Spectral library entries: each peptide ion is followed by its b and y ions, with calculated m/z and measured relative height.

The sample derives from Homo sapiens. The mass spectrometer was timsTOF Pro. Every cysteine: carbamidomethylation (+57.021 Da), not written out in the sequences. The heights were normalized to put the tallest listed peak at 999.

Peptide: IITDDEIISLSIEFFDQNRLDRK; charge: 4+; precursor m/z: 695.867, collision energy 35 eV
(1200.636, 447) <b11>
(1047.571, 522) <y17++>
(1000.520, 590) <b9>
(991.029, 106) <y16++>
(934.487, 878) <y15++>
(890.971, 802) <y14++>
(834.429, 605) <y13++>
(800.404, 530) <b7>
(790.913, 818) <y12++>
(734.371, 825) <y11++>
(687.320, 189) <b6>
(669.849, 666) <y10++>
(596.315, 855) <y9++>
(465.267, 999) <y7++>

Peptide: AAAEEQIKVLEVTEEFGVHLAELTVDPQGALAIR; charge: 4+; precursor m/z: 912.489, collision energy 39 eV
(1411.727, 375) <b26++>
(1354.213, 702) <b25++>
(1197.613, 265) <b22++>
(1183.621, 203) <y22++>
(1182.636, 297) <b11>
(1133.097, 765) <y21++>
(1133.092, 976) <b21++>
(940.521, 687) <y9>
(940.510, 367) <b9>
(922.967, 671) <b17++>
(841.441, 468) <b8>
(825.494, 757) <y8>
(820.923, 741) <b15++>
(728.441, 70) <y7>
(713.346, 359) <b7>
(691.880, 999) <b13++>
(641.356, 710) <b12++>
(600.383, 515) <y6>
(600.262, 289) <b6>
(520.298, 656) <y10++>
(470.764, 539) <y9++>
(470.759, 874) <b9++>
(413.251, 835) <y8++>

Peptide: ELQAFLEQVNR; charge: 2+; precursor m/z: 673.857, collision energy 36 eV
(1104.580, 383) <y9>
(1058.552, 126) <b9>
(976.521, 299) <y8>
(959.483, 401) <b8>
(905.484, 999) <y7>
(831.425, 290) <b7>
(758.416, 728) <y6>
(645.331, 784) <y5>
(589.298, 275) <b5>
(516.289, 294) <y4>
(442.230, 654) <b4>
(388.230, 191) <y3>
(371.193, 266) <b3>
(289.162, 453) <y2>

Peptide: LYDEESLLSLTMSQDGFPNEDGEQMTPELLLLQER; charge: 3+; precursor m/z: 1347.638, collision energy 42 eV
(1596.265, 270) <y28++>
(1539.723, 188) <y27++>
(1323.621, 737) <y23++>
(1216.076, 901) <y21++>
(1211.699, 459) <y10>
(1110.652, 827) <y9>
(1056.518, 500) <y18++>
(1050.499, 434) <b9>
(963.467, 213) <b8>
(850.383, 606) <b7>
(771.472, 590) <y6>
(658.388, 426) <y5>
(545.304, 516) <y4>
(432.220, 999) <y3>

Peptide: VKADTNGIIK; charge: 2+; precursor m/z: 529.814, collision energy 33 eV
(959.552, 833) <y9>
(831.457, 881) <y8>
(799.431, 735) <b8>
(760.420, 450) <y7>
(686.347, 646) <b7>
(645.393, 666) <y6>
(544.345, 940) <y5>
(414.235, 774) <b4>
(299.208, 999) <b3>
(228.171, 881) <b2>

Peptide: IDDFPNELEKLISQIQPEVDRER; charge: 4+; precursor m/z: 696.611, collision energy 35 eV
(1147.111, 373) <y19++>
(1105.073, 380) <b19++>
(1098.585, 313) <y18++>
(977.042, 506) <y16++>
(920.500, 473) <y15++>
(900.453, 413) <y7>
(855.979, 599) <y14++>
(791.931, 606) <y13++>
(735.389, 586) <y12++>
(678.847, 739) <y11++>
(674.358, 460) <y5>
(635.331, 613) <y10++>
(601.290, 420) <b10++>
(491.214, 786) <b4>
(450.730, 646) <y7++>
(344.145, 873) <b3>
(230.635, 999) <y3++>

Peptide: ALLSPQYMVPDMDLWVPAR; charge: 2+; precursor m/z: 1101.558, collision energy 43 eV
(1199.588, 616) <y10>
(1102.535, 999) <y9>
(1003.528, 555) <b9>
(987.508, 827) <y8>
(904.460, 363) <b8>
(773.419, 787) <b7>
(741.441, 939) <y6>
(628.357, 656) <y5>
(442.277, 676) <y4>
(385.245, 979) <b4>
(343.209, 807) <y3>

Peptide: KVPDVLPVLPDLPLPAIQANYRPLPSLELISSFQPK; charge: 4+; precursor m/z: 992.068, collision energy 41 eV
(1502.829, 609) <y27++>
(1291.721, 524) <y23++>
(1286.772, 425) <b12>
(1235.179, 581) <y22++>
(1173.688, 482) <b11>
(1151.134, 843) <y20++>
(961.608, 397) <b9>
(953.574, 673) <b18++>
(919.525, 439) <y8>
(848.524, 602) <b8>
(778.440, 383) <y14++>
(748.958, 623) <b14++>
(693.357, 85) <y6>
(692.416, 730) <b13++>
(673.372, 900) <y12++>
(652.403, 468) <b6>
(643.890, 758) <b12++>
(606.325, 460) <y5>
(587.348, 503) <b11++>
(539.319, 312) <b5>
(375.231, 999) <b7++>

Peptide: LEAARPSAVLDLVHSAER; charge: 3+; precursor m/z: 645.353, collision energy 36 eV
(1236.695, 509) <b12>
(1008.584, 240) <b10>
(926.469, 759) <y8>
(910.984, 833) <y17++>
(846.463, 888) <y16++>
(811.442, 444) <y7>
(796.431, 759) <b8>
(725.394, 971) <b7>
(599.290, 842) <y5>
(562.309, 620) <b11++>
(541.309, 287) <b5>
(520.280, 999) <y9++>
(462.231, 500) <y4>
(385.208, 647) <b4>
(349.683, 324) <y6++>

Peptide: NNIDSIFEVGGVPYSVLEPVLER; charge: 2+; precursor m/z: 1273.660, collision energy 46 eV
(1613.890, 195) <y15>
(1301.710, 407) <y11>
(1245.611, 416) <b12>
(1089.521, 973) <b10>
(1041.594, 725) <y9>
(1032.500, 327) <b9>
(855.493, 539) <y7>
(804.389, 637) <b7>
(657.320, 849) <b6>
(613.367, 734) <y5>
(544.236, 999) <b5>
(457.204, 654) <b4>